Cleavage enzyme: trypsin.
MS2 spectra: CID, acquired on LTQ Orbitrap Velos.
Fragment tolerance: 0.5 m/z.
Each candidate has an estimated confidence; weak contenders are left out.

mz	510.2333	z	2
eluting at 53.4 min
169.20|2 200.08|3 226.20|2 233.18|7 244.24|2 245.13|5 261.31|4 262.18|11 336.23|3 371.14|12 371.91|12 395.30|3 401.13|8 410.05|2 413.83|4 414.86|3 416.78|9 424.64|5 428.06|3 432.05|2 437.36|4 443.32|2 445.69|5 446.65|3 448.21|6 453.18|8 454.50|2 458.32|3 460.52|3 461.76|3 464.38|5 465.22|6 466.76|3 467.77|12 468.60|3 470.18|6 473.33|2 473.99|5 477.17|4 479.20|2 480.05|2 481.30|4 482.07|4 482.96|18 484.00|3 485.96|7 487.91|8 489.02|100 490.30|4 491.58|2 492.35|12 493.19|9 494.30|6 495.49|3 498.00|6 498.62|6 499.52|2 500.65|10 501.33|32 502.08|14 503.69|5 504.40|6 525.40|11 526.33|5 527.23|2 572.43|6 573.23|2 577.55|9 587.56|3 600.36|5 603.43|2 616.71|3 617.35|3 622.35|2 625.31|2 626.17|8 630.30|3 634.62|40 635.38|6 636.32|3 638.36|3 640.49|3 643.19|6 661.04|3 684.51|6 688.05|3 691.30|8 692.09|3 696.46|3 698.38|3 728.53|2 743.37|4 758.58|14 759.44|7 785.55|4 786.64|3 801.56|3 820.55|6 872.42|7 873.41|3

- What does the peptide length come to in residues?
  The peptide has 8 residues.

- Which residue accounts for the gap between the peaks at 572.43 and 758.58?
  The difference is 186.15, which corresponds to tryptophan (W), residue mass 186.08.

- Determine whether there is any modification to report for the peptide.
  Negative.

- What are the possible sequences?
  AKWDAWNE (98%)

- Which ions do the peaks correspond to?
  262.18 -> y2+; 448.21 -> y3+; 572.43 -> b5+; 634.62 -> y5+; 758.58 -> b6+; 759.44 -> b6+ 13C; 872.42 -> b7+; 873.41 -> b7+ 13C

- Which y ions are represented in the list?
  y2, y3 and y5.

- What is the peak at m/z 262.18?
  The ion at m/z 262.18 is y2+, corresponding to the last 2 residues (NE), charge 1+.

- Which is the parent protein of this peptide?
  Acyl-CoA-binding protein (DBI, P07108), residues 54 to 61.